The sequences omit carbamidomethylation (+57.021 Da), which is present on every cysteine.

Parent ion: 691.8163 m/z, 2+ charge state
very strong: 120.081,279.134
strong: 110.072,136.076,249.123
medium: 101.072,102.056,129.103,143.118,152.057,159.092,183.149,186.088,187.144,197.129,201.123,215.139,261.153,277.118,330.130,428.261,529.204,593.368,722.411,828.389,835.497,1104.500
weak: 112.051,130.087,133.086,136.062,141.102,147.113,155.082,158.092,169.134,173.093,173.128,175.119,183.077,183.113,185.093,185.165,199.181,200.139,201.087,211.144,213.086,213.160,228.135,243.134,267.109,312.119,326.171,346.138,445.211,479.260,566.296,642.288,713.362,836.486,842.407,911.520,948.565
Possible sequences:
1. FESVIHEFDPY | low, 60%
2. something unlisted | low, 40%
Precursor neutral mass: 1381.618 Da
What each peak is:
279.13: y2
277.12: b2
713.36: b6
842.41: b7
1104.50: b9
346.14: b3-H2O
445.21: b4-H2O
249.12: a2
479.26: internal VIHE
529.20: internal HEFD
102.06: E immonium
110.07: H immonium
120.08: F immonium
136.08: Y immonium

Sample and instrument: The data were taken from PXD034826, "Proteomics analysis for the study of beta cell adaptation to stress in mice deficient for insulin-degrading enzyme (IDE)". The sample was prepared from Mus musculus. Proteins were subjected to digestion with trypsin. Measurements were performed with timsTOF as the instrument. Multiply charged fragments may be listed at their singly charged m/z, since the data were charge-deconvoluted.